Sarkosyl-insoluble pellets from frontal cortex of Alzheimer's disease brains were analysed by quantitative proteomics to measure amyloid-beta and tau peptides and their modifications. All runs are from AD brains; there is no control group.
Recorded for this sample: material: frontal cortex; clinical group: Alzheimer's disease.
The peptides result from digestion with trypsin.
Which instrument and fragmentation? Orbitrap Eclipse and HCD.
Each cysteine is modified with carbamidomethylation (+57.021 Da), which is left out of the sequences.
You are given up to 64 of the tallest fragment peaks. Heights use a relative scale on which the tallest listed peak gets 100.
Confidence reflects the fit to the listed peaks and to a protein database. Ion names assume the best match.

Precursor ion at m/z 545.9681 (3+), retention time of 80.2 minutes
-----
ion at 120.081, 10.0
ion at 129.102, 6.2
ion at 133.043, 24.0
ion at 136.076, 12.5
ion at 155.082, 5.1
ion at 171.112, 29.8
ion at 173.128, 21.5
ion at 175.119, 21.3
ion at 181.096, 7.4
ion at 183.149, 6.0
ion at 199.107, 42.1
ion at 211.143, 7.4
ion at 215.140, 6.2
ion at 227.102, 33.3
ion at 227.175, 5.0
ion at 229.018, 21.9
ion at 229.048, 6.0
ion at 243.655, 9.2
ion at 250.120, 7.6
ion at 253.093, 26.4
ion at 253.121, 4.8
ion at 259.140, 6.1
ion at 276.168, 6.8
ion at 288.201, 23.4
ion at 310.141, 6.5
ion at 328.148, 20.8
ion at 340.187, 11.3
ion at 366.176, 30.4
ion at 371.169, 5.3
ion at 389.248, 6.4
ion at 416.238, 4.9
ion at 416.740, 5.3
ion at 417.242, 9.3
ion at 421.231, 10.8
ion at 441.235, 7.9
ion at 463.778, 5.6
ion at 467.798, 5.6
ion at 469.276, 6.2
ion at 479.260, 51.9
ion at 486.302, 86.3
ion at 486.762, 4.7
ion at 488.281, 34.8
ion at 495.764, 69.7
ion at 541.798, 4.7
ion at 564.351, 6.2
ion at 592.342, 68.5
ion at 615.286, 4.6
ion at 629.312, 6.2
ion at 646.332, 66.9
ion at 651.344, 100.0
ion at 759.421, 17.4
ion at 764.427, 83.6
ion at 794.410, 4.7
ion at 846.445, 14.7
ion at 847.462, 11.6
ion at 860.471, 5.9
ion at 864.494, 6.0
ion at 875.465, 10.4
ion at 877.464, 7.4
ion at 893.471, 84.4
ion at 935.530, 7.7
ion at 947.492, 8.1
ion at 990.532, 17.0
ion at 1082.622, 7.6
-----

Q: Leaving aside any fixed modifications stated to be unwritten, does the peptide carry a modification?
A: No reportable modification.

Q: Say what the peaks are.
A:
133.043 C(cam) immonium
175.119 y1
243.655 y4++
253.093 b2
259.140 y2-NH3
276.168 y2
366.176 b3
389.248 y3
469.276 y4-NH3
479.260 b4
486.302 y4
564.351 a5
592.342 b5
629.312 y5-NH3
646.332 y5
759.421 y6
846.445 y7
877.464 b8
947.492 y8

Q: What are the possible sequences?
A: DHILLPTSICPITR
Estimated probability: 0.99
Other candidates: none found

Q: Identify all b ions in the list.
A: b2, b3, b4, b5 and b8.

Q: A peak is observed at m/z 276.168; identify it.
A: The peak at m/z 276.168 is y2: the last 2 residues (TR), charge 1+.

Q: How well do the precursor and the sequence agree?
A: Since the calculated m/z is 545.9677, the error works out to +0.6 ppm.

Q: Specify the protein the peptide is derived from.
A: Diacylglycerol kinase gamma (DGKG, P49619), residues 390 to 403.